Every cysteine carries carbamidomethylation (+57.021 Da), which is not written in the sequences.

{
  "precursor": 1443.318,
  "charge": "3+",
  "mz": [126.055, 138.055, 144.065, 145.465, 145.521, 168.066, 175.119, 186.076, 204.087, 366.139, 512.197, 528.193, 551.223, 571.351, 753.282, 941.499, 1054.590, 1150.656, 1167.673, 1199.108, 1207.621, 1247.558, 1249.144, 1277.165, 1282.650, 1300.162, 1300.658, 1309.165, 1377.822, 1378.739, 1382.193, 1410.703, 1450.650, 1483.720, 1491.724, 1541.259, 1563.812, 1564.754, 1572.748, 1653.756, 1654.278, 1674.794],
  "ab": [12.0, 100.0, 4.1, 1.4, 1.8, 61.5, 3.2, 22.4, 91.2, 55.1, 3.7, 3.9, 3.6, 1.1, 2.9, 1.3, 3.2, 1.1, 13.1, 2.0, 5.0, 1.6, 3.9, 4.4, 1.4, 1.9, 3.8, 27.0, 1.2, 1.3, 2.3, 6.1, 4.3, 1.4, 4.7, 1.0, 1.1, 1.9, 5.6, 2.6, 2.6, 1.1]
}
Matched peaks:
175.119  y(1)
551.223  y(4)
753.282  y(6)
1247.558  y(11)
571.351  b(5)
941.499  b(8)
1054.590  b(9)
1167.673  b(10)
1377.822  b(12)
1150.656  b(10)-NH3
138.055  ox HexNAc fragment
144.065  ox HexNAc fragment
168.066  ox HexNAc-2H2O
186.076  ox HexNAc-H2O
204.087  ox HexNAc
366.139  ox HexHexNAc
528.193  ox Hex2HexNAc
1207.621  Y0++
1309.165  Y1++
1410.703  Y2++
1491.724  Y3++
1572.748  Y4++
Best candidate: KIESINQQLLPLGNISDNM(ox)DR carrying about 1914 Da of N-glycan of unsettled composition - highly likely, 90%

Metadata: The sample derives from Homo sapiens. Recorded for this sample: material: integrin adhesion complexes from keratinocytes; time: 72 h culture; extract: DTBP-crosslinked integrin adhesion complex isolation, in-gel trypsin digestion. Peptides were produced with trypsin as the protease. What were the spectra measured on? Q Exactive HF.